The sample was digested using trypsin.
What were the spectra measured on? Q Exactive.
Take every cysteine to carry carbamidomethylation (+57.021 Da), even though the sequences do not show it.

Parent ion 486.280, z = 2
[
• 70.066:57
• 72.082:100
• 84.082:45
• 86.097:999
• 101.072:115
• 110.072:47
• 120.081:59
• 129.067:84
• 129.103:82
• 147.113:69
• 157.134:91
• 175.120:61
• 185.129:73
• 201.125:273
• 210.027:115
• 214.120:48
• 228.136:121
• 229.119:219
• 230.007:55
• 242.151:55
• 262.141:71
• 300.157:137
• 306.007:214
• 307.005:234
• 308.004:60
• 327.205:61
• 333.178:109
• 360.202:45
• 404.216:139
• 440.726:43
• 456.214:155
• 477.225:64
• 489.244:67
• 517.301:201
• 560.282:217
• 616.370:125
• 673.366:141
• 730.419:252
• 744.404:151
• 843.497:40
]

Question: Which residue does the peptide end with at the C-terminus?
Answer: K = lysine.

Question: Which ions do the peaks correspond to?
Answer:
147.11,y1
262.14,y2
333.18,y3
404.22,y4
517.30,y5
616.37,y6
730.42,y7
843.50,y8
129.07,b2
242.15,b3
129.10,y1-H2O
101.07,a2
157.13,int(AI-CO)
185.13,int(AI)
214.12,int(NV)
228.14,int(IN)
327.21,int(INV)
72.08,imm. V
84.08,imm. K-NH3
86.10,imm. L/I

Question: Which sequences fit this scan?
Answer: GAINVLAADK 0.99
Probably mixed in: DLALAEANR (2+), giving y1 175.12, b2 229.12, b3 300.16, y3 360.20, y4 489.24, y5 560.28, y6 673.37, y7 744.40